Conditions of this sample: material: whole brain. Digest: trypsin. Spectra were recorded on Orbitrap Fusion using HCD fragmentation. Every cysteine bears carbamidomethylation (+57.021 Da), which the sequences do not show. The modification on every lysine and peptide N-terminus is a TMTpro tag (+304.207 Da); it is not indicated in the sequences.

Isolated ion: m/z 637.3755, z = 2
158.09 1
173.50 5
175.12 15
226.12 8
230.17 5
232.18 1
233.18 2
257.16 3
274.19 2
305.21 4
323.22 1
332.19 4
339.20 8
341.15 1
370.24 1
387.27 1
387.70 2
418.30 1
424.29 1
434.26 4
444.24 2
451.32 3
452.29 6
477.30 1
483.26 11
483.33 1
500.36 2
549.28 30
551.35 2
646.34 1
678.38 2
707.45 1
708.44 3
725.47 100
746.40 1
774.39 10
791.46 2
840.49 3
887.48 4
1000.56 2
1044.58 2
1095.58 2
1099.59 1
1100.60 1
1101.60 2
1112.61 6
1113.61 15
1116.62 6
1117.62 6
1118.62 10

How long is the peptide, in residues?
Length: 8 residues.

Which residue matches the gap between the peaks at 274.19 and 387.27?
Between the peaks lies a gap of 113.08, matching leucine or isoleucine (L/I), for which the residue mass is 113.08.

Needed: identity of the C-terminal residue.
Arginine, R.

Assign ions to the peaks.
{"175.12": "y1 +R", "274.19": "y2 +V", "387.27": "y3 +L", "500.36": "y4 +L", "725.47": "y6 +PQ", "840.49": "y7 +D", "434.26": "b1 +E", "549.28": "b2 +D", "646.34": "b3 +P", "774.39": "b4 +Q", "887.48": "b5 +L", "1000.56": "b6 +L", "158.09": "y1-NH3", "257.16": "y2-NH3", "370.24": "y3-NH3", "483.33": "y4-NH3", "708.44": "y6-NH3", "746.40": "a4", "226.12": "PQ internal", "339.20": "PQL internal", "341.15": "DPQ internal", "452.29": "PQLL internal", "551.35": "PQLLV internal", "305.21": "tag ion"}

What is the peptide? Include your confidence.
EDPQLLVR 0.99